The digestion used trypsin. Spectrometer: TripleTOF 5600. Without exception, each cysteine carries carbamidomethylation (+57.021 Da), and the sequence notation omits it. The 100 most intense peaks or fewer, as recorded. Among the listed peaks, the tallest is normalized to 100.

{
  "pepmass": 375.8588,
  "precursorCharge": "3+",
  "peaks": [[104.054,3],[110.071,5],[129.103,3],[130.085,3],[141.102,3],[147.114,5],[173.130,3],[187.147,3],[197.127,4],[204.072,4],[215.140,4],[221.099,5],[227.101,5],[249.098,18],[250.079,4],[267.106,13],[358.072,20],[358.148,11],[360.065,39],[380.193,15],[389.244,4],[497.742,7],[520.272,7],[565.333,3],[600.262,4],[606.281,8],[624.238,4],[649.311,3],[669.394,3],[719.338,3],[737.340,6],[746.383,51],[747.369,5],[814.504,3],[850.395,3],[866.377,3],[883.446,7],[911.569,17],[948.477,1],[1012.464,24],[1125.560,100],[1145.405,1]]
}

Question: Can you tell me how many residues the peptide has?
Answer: 9 residues long.

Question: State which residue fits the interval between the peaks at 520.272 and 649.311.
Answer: A residue mass of 129.043, that of glutamate (E), matches the observed gap of 129.039.

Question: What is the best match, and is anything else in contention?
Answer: LEHPEMLEK (0.99)

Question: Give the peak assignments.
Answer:
y_1	147.11
y_3	389.24
y_4	520.27
y_5	649.31
y_6	746.38
y_7	883.45
y_8	1012.46
b_3	380.19
b_5	606.28
b_6	737.34
y_1-H2O	129.10
y_1-NH3	130.09
y_8-H2O^2	497.74
a_2	215.14
parent	1125.56
internal PEM	358.15
Imm-M	104.05
Imm-H	110.07

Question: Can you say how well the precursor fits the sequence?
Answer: Taking 375.8585 as the calculated m/z, the error equals +0.9 ppm.